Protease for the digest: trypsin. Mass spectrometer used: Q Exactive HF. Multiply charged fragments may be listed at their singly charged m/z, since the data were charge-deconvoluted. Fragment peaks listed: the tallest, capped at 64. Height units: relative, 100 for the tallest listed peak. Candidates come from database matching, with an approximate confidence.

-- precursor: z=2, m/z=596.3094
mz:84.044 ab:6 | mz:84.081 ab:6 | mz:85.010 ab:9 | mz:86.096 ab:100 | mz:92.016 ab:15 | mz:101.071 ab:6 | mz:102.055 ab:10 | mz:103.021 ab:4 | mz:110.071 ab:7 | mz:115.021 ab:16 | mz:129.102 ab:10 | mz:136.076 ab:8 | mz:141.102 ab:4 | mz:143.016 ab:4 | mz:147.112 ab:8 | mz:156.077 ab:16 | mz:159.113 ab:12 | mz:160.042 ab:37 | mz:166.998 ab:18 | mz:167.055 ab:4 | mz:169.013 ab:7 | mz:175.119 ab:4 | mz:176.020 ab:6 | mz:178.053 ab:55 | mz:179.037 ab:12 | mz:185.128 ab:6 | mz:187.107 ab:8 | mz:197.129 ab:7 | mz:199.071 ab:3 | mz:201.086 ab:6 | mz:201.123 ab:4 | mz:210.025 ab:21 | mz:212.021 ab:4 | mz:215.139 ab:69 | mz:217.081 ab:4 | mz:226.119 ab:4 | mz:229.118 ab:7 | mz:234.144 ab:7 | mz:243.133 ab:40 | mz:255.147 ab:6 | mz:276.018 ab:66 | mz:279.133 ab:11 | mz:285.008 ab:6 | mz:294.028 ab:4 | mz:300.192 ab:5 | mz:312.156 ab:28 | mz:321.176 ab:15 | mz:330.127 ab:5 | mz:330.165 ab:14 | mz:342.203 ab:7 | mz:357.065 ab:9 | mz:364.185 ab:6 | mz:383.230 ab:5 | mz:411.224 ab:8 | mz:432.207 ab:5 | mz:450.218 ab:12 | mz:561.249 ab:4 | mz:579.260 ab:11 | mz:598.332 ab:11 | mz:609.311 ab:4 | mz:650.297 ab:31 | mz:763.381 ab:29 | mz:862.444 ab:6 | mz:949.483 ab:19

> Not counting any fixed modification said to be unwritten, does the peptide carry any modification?
Yes. Reportable: deamidation on Q7.

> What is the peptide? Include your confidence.
LESVIAQ(deam)ESSK, 99%

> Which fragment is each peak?
immonium L/I at 86.096, a2 at 215.139, b2 at 243.133, y6 at 650.297, y7 at 763.381, b3-18 at 312.156, y9 at 949.483, y3 at 321.176, b3 at 330.165, SV-28 internal at 159.113, y4 at 450.218, y5 at 579.260, immonium E at 102.055, y1-18 at 129.102, SV internal at 187.107, y1 at 147.112, b4-18 at 411.224, y2 at 234.144, AQ(deam) internal at 201.086, immonium E-18 at 84.044, y8 at 862.444, IA internal at 185.128, immonium K-17 at 84.081, SVI internal at 300.192, y4-18 at 432.207, AQ(deam)E internal at 330.127, y5-18 at 561.249, ES internal at 217.081, ES-18 internal at 199.071

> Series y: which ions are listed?
y1, y2, y3, y4, y5, y6, y7, y8 and y9.

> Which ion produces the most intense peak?
Identity of m/z 86.096: immonium L/I - the immonium ion of leucine or isoleucine.